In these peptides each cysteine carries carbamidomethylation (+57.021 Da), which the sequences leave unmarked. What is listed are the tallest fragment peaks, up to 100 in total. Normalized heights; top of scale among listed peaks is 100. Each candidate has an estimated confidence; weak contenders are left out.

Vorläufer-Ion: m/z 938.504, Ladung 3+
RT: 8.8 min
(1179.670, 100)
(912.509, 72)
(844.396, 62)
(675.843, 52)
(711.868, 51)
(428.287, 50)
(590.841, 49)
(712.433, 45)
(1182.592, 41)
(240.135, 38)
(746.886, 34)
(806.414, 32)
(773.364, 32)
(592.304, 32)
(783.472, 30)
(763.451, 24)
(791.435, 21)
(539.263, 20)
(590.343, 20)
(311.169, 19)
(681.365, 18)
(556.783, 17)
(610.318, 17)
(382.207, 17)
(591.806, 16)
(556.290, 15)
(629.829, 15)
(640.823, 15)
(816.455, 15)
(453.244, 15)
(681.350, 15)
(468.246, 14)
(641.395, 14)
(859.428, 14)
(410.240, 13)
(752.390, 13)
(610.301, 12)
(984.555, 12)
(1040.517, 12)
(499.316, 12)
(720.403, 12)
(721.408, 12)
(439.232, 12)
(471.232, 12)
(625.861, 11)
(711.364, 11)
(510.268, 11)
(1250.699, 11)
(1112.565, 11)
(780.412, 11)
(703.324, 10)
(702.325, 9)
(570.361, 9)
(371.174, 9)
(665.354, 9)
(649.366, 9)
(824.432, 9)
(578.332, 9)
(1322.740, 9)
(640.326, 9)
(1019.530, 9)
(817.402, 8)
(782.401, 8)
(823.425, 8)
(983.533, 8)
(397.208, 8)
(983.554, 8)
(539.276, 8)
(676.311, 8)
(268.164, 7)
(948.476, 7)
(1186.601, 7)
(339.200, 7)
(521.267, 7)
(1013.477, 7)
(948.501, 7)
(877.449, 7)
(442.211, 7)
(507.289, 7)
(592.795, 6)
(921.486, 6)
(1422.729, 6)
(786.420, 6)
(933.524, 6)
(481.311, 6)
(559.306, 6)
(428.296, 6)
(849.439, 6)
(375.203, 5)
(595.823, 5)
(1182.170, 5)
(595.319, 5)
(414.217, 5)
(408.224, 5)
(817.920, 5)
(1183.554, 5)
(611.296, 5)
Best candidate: YAPAPMAAAPAAAPVAAAAPVAEAAAAAPALK
Confidence in the match: 0.90
Runners-up: none close
Formula: C128H205N33O36S
Calculated monoisotopic mass: 2812.4946 Da
Intensity explained: 41%
Bond coverage: 13 of 31
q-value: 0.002
From protein: Biotin carboxyl carrier protein of acetyl-CoA carboxylase (ID616_03215, A0ABD7BEA7)
Residues: 45-76
Organism: Pseudomonas putida
Observed mass: 2812.490 Da
Order not fixed by the main ion series: Y1-A7, P10-A18, P20-V21, P29-K32
Fragment assignments:
- APA internal, 240.14
- APV internal, 268.16
- AAAP internal, 311.17
- AAPV internal, 339.20
- APMA internal, 371.17
- PVAE internal, 397.21
- PAAAP internal, 408.22
- PVAAA internal, 410.24
- y4, 428.29
- PMAAA internal, 442.21
- PVAEA internal, 468.25
- y5, 499.32
- PAAAPV internal, 507.29
- PAPMAA internal, 539.26
- y6, 570.36
- y13^2+, 590.34
- y14^2+, 625.86
- y7, 641.40
- b7, 702.33
- y8, 712.43
- b8, 773.36
- y9, 783.47
- b9, 844.40
- y10, 912.51
- y11, 983.55
- y13, 1179.67
- y14, 1250.70

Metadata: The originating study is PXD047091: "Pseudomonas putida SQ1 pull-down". The biological material was derived from Pseudomonas putida. Conditions of this sample: strain: SQ1; material: cell lysate; medium: sulfoquinovose; extract: streptavidin pull-down, on-bead digest. Proteins were digested with trypsin. Instrument | Bruker Daltonics timsTOF series.